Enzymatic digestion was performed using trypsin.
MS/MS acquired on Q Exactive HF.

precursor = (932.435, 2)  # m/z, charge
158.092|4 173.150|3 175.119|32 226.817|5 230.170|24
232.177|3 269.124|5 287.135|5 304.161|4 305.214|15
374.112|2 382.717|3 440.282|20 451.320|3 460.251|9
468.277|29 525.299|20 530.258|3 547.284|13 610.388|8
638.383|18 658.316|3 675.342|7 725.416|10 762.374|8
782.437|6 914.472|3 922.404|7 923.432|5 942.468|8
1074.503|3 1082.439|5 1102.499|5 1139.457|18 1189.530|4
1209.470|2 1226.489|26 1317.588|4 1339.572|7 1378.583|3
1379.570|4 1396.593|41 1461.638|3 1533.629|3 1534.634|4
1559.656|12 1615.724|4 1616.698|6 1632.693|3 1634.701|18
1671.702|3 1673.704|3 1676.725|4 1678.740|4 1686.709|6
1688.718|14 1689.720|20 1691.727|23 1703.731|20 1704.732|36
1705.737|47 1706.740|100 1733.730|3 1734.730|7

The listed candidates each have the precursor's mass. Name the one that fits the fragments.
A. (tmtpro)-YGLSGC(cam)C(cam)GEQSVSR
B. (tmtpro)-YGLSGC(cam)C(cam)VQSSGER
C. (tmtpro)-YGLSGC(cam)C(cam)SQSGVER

Choose C, (tmtpro)-YGLSGC(cam)C(cam)SQSGVER.

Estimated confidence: 99%
Fragment matches: 158.092 = y1-NH3; 175.119 = y1; 287.135 = y2-NH3; 304.161 = y2; 305.214 = whole tag; 440.282 = a1; 460.251 = y4; 468.277 = b1; 525.299 = b2; 530.258 = y5-NH3; 547.284 = y5; 610.388 = a3; 638.383 = b3; 658.316 = y6-NH3; 675.342 = y6; 725.416 = b4; 762.374 = y7; 782.437 = b5; 914.472 = a6; 922.404 = y8; 923.432 = precursor-H2O++; 942.468 = b6; 1074.503 = a7; 1082.439 = y9; 1102.499 = b7; 1139.457 = y10; 1189.530 = b8; 1209.470 = y11-NH3; 1226.489 = y11; 1317.588 = b9; 1339.572 = y12; 1378.583 = y13-H2O; 1379.570 = y13-NH3; 1396.593 = y13; 1461.638 = b11